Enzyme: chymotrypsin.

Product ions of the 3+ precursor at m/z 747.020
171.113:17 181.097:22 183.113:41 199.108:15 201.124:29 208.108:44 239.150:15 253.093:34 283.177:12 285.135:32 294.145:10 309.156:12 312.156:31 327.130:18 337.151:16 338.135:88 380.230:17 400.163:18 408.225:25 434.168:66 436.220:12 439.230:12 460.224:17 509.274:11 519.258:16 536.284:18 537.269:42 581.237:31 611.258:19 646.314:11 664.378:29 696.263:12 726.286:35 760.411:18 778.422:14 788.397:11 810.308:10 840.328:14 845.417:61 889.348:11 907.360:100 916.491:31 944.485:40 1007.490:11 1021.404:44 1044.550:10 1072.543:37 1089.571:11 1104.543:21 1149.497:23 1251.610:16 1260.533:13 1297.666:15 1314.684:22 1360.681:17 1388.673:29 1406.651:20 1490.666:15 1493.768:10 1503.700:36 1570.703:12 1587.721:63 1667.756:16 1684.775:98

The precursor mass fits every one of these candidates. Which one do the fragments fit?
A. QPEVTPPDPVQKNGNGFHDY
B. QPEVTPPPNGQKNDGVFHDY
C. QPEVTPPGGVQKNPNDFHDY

C. b and y ions matched to peaks: 5 for A, 5 for B and 10 for C.

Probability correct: 0.99
Labelled peaks:
mz,ion
907.360,y7
1684.775,y15
338.135,b3-NH3
434.168,y3
1587.721,y14
845.417,b9-H2O
208.108,b2-H2O
1021.404,y8
537.269,b5-H2O
183.113,VT-H2O internal
944.485,b10-H2O
1072.543,b11-H2O
726.286,PNDFHD internal
253.093,HD internal
285.135,FH internal
581.237,y4
201.124,VT internal
408.225,PPGGV internal
1149.497,y9
181.097,TP-H2O internal
1314.684,b13-H2O
611.258,PNDFH internal
400.163,DFH internal
327.130,PND internal
536.284,PPGGVQ internal
171.113,TP-CO internal
1667.756,y15-NH3
337.151,b3-H2O
1490.666,y13
199.108,TP internal
1260.533,y10-NH3
1570.703,y14-NH3
436.220,b4-H2O
309.156,PPGG internal
439.230,PGGVQ internal
696.263,y5
889.348,y7-H2O
788.397,b8-H2O
810.308,y6